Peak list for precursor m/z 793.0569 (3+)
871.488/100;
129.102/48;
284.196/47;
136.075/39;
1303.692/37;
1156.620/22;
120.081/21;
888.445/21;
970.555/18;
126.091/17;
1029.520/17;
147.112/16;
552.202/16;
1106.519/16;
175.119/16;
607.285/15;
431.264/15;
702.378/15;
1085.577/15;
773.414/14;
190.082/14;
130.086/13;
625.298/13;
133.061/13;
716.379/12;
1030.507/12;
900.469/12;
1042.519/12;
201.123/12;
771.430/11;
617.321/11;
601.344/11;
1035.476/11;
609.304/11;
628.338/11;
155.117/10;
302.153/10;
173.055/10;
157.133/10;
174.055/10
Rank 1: ALKDLTEEEIEAM[Oxidation]DADDILAR - 0.90
Mods: oxidation on M13
Precursor error: +5.1 ppm
Share of listed intensity explained: 21%
Bonds covered: 9 of 20
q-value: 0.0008
Organism: Stylophora pistillata
Measured neutral mass: 2376.149 Da
Ions assigned: 888.445: y8, 1029.520: b9, 1106.519: y10, 175.119: y1, 702.378: y6, 773.414: y7, 900.469: b8, 1042.519: y10-CH4SO, 771.430: b7, 1035.476: y9, 157.133: a2

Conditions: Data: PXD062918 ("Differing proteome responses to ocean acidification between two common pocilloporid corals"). The biological source of the sample is Stylophora pistillata. Sample conditions: material: whole body tissue; treatment: seawater pCO2 ~940 ppm; time: 62 days; medium: seawater at 28 C; method: Q Exactive HF, label-free. Enzymatic digestion was performed using trypsin. Fragmentation type: HCD.